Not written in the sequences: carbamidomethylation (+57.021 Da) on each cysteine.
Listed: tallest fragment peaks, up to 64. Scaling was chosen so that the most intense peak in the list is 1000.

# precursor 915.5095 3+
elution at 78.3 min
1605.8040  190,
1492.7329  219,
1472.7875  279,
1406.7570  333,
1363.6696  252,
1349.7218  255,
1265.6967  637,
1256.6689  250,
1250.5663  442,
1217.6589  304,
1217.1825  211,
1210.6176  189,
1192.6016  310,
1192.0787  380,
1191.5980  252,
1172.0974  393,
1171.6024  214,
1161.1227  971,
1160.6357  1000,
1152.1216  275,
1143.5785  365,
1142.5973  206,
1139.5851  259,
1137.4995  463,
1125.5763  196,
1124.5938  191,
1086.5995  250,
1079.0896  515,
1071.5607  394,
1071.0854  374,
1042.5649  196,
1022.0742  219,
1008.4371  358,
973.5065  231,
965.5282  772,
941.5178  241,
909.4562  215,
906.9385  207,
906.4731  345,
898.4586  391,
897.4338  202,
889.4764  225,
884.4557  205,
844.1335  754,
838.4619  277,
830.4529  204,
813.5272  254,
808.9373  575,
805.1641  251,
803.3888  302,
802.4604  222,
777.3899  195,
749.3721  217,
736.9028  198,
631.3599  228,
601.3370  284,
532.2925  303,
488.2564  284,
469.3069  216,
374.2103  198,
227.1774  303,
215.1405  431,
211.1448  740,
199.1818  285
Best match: TIPLYNLTGLSVSNGKDQLVVFHTK
Confidence: 90%
Competing matches: none found
Monoisotopic mass: 2743.4909 Da
Intensity explained: 32%
Bond coverage: 10 of 24
Source protein: Unconventional myosin-Id (MYO1D, O94832)
Location: 898-922
Residues the ladder does not order: T1-I2, T8-V12, S13-K16, D17-V20, F22-K25
Annotated peaks:
* 215.1405 = b2
* 374.2103 = int. PLY
* 488.2564 = int. PLYN
* 532.2925 = y4
* 601.3370 = int. PLYNL
* 631.3599 = y5
* 736.9028 = y13++
* 844.1335 = y23+++
* 965.5282 = y18++
* 1022.0742 = y19++
* 1079.0896 = y20++
* 1086.5995 = y9
* 1152.1216 = y21-NH3++
* 1160.6357 = y21++
* 1217.1825 = y22++
* 1265.6967 = y23++
* 1472.7875 = y13

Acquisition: Organism: Homo sapiens. The peptides result from digestion with trypsin. The fragmentation method was HCD, and the measurements were made on Orbitrap Fusion.